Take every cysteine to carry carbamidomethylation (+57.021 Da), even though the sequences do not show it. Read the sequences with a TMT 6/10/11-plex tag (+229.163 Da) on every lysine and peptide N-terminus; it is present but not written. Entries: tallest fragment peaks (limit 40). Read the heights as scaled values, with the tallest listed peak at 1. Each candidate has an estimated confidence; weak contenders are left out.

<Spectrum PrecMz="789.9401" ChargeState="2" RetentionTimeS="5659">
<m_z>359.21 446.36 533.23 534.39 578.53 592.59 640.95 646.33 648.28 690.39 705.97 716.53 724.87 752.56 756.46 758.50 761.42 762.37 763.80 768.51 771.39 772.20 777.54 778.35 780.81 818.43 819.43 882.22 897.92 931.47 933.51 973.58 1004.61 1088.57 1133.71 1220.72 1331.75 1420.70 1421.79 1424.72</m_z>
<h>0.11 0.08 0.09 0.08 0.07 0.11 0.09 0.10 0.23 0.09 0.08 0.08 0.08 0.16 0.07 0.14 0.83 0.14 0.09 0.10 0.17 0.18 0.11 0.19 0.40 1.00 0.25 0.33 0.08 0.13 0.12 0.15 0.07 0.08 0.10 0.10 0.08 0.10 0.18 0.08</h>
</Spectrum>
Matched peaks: 648.28 y5, 818.43 y7 +GL, 933.51 y8 +D, 1133.71 y10 +SL, 1220.72 y11 +S, 359.21 b1 +E, 446.36 b2 +S, 533.23 b3 +S, 646.33 b4 +L, 931.47 b7 +DGL, 761.42 y6 or b5, 780.81 parent-18^2+, 819.43 y7 isotope
Ranking:
* ESSLDGLGGTGK (confidence 0.99)
Modified residues: only the fixed ones
Chemical formula: C61[13C]8H117N15[15N]2O24
Error: -0.6 ppm
Share of listed intensity explained: 53%
Bond coverage: 6 of 11
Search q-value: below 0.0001
Protein match: RelA-associated inhibitor (PPP1R13L, Q8WUF5)
Location: 290-301
Measured neutral mass: 1577.866 Da

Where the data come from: Source species: Homo sapiens. Proteins were digested with trypsin. For these measurements the instrument was Orbitrap Fusion and fragmentation was done by CID. Low-resolution MS/MS; allow 0.5 m/z on fragment masses.